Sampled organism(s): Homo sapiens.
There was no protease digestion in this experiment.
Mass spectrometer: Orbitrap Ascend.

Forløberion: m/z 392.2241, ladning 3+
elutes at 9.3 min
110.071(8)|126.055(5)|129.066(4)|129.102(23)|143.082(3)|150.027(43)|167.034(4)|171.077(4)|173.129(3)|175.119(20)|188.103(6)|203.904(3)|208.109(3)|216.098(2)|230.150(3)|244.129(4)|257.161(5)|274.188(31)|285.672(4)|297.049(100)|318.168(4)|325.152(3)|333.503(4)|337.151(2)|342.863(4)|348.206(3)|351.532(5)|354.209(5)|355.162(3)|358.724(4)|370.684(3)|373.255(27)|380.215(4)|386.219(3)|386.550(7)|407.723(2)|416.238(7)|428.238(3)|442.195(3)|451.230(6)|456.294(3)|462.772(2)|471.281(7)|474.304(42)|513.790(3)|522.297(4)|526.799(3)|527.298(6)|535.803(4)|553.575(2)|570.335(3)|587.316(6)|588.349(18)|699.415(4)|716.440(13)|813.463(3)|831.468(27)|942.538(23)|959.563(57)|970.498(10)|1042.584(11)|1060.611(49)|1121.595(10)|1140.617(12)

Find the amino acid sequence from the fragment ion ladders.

For the precursor at m/z 392.2241 in charge state 3+, the neutral mass is 1173.650 Da.

Take water plus a proton (19.018) as the start and read the y series from the C-terminus:
y1 175.119: +156.101 = R
y2 274.188: +99.069 = V
y3 373.255: +99.067 = V
y4 474.304: +101.049 = T
y5 588.349: +114.045 = N
y6 716.440: +128.091 = K
y7 831.468: +115.028 = D
y8 959.563: +128.095 = K
y9 1060.611: +101.048 = T
MH+ - last y ion: 114.05 = N

b ions: N-terminus first, starting mass one proton (1.007):
b2 216.098: +215.091 = maybe N + T, or Q + S; order not shown
b? 587.316: +371.218 = an unassigned stretch

Match = NTKDKNTVVR, mass (calc.) = 1173.647 Da.

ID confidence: 99%
Peak annotations: y1 (175.12), a2 (188.10), b2 (216.10), int TK (230.15), int KD (244.13), y2-17 (257.16), y2 (274.19), y5-18(2+) (285.67), y9(3+) (354.21), y6(2+) (358.72), y3 (373.26), parent-18(3+) (386.22), parent-17(3+) (386.55), y7-17(2+) (407.72), y7(2+) (416.24), b4-17 (442.20), y4-18 (456.29), y8-18(2+) (471.28), y4 (474.30), y9-17(2+) (522.30), y5-18 (570.34), b5 (587.32), y5 (588.35), y6-17 (699.42), y6 (716.44), y7-18 (813.46), y7 (831.47), y8-17 (942.54), y8 (959.56), y9 (1060.61)